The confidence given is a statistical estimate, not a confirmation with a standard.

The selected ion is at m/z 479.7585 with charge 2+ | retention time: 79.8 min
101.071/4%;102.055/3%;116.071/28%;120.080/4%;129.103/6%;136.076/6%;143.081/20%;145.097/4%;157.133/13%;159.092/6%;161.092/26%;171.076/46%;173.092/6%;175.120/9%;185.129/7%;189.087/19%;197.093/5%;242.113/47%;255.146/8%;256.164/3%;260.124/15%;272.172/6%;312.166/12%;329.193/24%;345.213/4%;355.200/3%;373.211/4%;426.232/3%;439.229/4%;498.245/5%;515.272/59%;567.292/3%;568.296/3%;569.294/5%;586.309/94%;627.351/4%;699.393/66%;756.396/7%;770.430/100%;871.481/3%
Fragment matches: y1 (175.120), y2 (272.172), y3 (329.193), y4 (515.272), y5 (586.309), y6 (699.393), y7 (770.430), y8 (871.481), b2 (189.087), b3 (260.124), b4 (373.211), y2-NH3 (255.146), y3-NH3 (312.166), y4-NH3 (498.245), b2-H2O (171.076), b3-H2O (242.113), b4-H2O (355.200), b5-H2O (426.232), a2 (161.092), a4 (345.213), TA-CO internal (145.097), AL-CO internal (157.133), TA internal (173.092), AL internal (185.129), ALA internal (256.164), imm. W (159.092)
Sequence: STALAWGPR, 99%
Mods: none; Elemental formula: C43H67N13O12; Calculated monoisotopic mass: 957.5032 Da; Error: -0.8 ppm; Intensity explained: 86%; Backbone bonds with an ion: 8 of 8; Neutral mass: 957.502 Da; Order taken from the database: none

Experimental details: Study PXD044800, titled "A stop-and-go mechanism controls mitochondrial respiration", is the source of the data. The biological material was derived from Saccharomyces cerevisiae. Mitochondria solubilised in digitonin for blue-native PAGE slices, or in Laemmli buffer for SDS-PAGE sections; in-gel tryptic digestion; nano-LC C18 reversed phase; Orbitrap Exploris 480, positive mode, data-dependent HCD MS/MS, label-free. Protein digestion was performed with trypsin. Spectra were acquired on Orbitrap Exploris 480.